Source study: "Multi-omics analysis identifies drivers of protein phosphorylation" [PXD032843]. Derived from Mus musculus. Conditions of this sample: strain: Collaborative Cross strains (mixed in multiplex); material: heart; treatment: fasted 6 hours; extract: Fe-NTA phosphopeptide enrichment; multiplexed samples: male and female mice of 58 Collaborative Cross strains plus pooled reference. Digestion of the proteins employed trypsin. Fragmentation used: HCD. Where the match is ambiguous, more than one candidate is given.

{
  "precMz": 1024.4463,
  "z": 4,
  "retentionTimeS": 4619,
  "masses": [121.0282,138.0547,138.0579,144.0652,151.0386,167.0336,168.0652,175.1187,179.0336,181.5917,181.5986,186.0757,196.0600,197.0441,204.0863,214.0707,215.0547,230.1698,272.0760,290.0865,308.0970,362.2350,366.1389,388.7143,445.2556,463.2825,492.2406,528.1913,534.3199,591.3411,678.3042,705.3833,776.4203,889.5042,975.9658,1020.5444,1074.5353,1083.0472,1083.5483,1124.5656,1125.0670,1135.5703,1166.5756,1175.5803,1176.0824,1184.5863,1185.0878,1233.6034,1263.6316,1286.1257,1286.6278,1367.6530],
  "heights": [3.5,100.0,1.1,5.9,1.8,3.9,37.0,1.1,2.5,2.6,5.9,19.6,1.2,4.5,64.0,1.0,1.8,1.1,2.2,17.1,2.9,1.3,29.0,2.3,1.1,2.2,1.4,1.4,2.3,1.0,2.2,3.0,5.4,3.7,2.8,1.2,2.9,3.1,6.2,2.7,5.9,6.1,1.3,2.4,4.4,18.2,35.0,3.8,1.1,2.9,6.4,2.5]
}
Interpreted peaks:
175.12	y1 +R
362.24	b1 +[TMTpro]-G
463.28	b2 +T
534.32	b3 +A
591.34	b4 +G
705.38	b5 +N
776.42	b6 +A
889.50	b7 +L
1020.54	b8 +M
1135.57	b9 +D
1263.63	b11 +GA
138.05	HexNAc fragment
144.07	HexNAc fragment
168.07	HexNAc-2H2O
186.08	HexNAc-H2O
204.09	HexNAc
290.09	NeuGc-H2O
308.10	NeuGc
366.14	HexHexNAc
528.19	Hex2HexNAc
1083.05	Y0^2
1184.59	Y1^2
1286.13	Y2^2
1083.55	Y0^2 iso1
1185.09	Y1^2 iso1
1286.63	Y2^2 iso1
Best hit: [TMTpro]-GTAGNALMDGASQLVGEN[Glycan:HexNAc4Hex5NeuGc1]R [probable]
Mods: a TMTpro tag on the N-terminus and an N-glycan of composition HexNAc4Hex5NeuGc1 on N18 | Elemental formula: C155[13C]7H269N31[15N]2O86S | Monoisotopic mass: 4093.7587 Da | Precursor error: -0.6 ppm | Bonds covered: 11 of 18 | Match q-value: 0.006 | Protein: Fibrinogen beta chain (Fgb, Q8K0E8) | Species: Mus musculus | Precursor neutral mass: 4093.756 Da | Order taken from the database: G10-A11, S12-N18